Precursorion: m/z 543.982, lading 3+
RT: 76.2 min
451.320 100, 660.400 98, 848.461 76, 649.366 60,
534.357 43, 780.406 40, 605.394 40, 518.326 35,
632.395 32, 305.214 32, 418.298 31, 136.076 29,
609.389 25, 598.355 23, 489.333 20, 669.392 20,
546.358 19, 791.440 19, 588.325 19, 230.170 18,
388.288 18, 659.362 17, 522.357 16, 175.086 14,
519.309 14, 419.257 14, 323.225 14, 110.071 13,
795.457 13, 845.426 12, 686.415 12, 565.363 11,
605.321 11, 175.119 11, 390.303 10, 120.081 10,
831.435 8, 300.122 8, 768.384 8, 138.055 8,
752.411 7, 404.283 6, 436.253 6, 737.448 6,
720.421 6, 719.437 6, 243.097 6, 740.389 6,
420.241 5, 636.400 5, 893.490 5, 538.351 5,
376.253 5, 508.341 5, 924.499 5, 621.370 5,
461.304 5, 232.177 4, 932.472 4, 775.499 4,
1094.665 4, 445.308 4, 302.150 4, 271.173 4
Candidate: (+304.21)-IAGNMGLAM(+15.99)K(+304.21) 0.99
PTMs: a TMTpro tag on the N-terminus, oxidation on M9 and a TMTpro tag on K10
Backbone bonds with an ion: 9 of 9
Protein's organism: Mus musculus
Measured neutral mass: 1628.924 Da
Residues whose order the peaks leave open: none
Ions assigned:
- 305.21: intact tag
- 390.30: a1
- 418.30: b1
- 451.32: y1
- 489.33: b2
- 534.36: y2-CH4SO
- 546.36: b3
- 598.36: y2
- 605.39: y3-CH4SO
- 660.40: b4
- 669.39: y3
- 775.50: y5-CH4SO
- 791.44: b5
- 831.44: b6-NH3
- 848.46: b6

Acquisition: The biological source of the sample is Mus musculus. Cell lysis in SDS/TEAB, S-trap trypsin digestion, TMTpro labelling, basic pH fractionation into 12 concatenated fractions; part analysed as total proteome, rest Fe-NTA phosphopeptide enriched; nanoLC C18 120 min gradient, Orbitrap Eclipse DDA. Protease: trypsin.